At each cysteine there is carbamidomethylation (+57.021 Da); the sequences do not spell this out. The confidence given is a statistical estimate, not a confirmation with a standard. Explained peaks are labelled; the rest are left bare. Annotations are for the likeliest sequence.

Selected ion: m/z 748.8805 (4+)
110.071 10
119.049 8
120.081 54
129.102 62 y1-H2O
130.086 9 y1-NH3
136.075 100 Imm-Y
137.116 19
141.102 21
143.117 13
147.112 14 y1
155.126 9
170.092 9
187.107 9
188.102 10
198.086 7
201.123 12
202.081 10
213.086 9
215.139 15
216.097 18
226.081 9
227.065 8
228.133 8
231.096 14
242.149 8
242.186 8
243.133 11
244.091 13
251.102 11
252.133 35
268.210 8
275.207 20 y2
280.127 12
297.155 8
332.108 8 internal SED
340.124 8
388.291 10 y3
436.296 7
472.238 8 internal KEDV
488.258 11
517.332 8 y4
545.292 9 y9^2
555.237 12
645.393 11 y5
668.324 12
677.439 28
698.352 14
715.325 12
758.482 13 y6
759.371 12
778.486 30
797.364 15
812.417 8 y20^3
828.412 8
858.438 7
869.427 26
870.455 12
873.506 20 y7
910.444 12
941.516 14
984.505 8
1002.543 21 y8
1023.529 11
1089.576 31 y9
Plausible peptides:
1. (ac)-EKEELELLKEDVQDYSEDLQEIKK | good, 85%
Modifications: acetylation on the N-terminus; Monoisotopic mass: 2991.4812 Da; Mass error: +3.9 ppm; Share of listed intensity explained: 35%; Source protein: Mitochondrial proton/calcium exchanger protein (LETM1, O95202); Protein positions: 565-588; Taxon: Homo sapiens; Neutral mass: 2991.493 Da; Stretches of unproven order: E1-E4, L5-Y15

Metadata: In terms of species, the sample is from Homo sapiens. Conditions of this sample: material: primary proximal tubular epithelial cells; method: SILAC spike-in (heavy reference), Q Exactive. MS/MS fragmentation: HCD.